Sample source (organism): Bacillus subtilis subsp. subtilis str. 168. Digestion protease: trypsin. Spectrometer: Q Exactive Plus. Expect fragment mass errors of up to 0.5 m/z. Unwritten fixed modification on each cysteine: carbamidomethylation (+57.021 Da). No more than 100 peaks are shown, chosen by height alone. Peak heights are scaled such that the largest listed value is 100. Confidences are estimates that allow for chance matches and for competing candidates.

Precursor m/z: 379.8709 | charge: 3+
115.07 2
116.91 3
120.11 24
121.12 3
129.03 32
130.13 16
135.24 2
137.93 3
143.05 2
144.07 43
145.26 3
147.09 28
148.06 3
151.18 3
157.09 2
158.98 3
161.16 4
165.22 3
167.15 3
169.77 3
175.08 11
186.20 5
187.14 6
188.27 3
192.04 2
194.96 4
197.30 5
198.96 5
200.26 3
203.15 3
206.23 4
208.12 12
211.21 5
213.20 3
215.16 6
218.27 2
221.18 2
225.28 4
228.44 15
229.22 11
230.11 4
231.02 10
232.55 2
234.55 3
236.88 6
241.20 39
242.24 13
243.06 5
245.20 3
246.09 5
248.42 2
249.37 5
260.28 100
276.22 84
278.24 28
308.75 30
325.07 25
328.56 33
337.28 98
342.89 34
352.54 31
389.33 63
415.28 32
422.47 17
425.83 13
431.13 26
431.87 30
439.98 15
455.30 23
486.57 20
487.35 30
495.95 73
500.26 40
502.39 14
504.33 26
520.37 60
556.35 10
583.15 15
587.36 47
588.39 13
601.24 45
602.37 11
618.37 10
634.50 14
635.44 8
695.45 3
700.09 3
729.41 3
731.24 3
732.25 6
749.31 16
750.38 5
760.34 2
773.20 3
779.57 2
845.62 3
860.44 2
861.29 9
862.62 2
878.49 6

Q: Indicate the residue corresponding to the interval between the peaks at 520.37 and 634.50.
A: The gap amounts to 114.13; the matching residue is asparagine (N) at residue mass 114.04.

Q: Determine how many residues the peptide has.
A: 9 residues long.

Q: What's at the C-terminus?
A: That is lysine (K).

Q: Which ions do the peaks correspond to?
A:
| m/z | ion |
|---|---|
| 147.09 | y1 +K |
| 260.28 | y2 +I |
| 389.33 | y3 +E |
| 520.37 | y4 +M |
| 634.50 | y5 +N |
| 431.87 | y7++ +VE |
| 495.95 | y8++ +K |
| 276.22 | b2 +FK |
| 504.33 | b4 +VE |
| 618.37 | b5 +N |
| 749.31 | b6 +M |
| 878.49 | b7 +E |
| 439.98 | b7++ |
| 308.75 | y5-H2O++ |
| 860.44 | b7-H2O |
| 120.11 | immonium F |
| 750.38 | b6 13C |

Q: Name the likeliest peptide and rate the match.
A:
1) FKVENMEIK, 0.99